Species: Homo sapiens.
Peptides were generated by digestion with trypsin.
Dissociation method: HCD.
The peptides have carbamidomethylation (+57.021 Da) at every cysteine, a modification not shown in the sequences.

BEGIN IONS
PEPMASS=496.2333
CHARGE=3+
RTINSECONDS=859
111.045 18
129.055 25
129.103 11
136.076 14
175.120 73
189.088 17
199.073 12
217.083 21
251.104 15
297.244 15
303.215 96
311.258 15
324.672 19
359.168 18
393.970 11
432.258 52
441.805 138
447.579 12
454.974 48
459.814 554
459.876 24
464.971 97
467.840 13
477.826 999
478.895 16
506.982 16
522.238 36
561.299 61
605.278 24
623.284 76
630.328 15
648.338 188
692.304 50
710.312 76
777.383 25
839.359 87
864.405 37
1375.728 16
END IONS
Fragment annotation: y1 +R 175.120, y2 +K 303.215, y3 +E 432.258, y4 +E 561.299, y5 +S 648.338, y5²⁺ 324.672, y6 +E 777.383, y7 +S 864.405, b3 +SRD 359.168, b4 +Y 522.238, b5 +T 623.284, b6 +S 710.312, b7 +E 839.359, y5-H2O 630.328, b5-H2O 605.278, b6-H2O 692.304, immonium Y 136.076
Candidate peptides:
#1 SRDYTSESEEKR (prob. 99%)
Mods: none; Elemental formula: C59H95N19O26; Calculated mass: 1485.6696 Da; Mass error: +5.7 ppm; From protein: Protein Aster-B (GRAMD1B, Q3KR37); Position in protein: 723-734; Taxon: Homo sapiens; Neutral mass: 1485.678 Da; Stretches of unproven order: S1-D3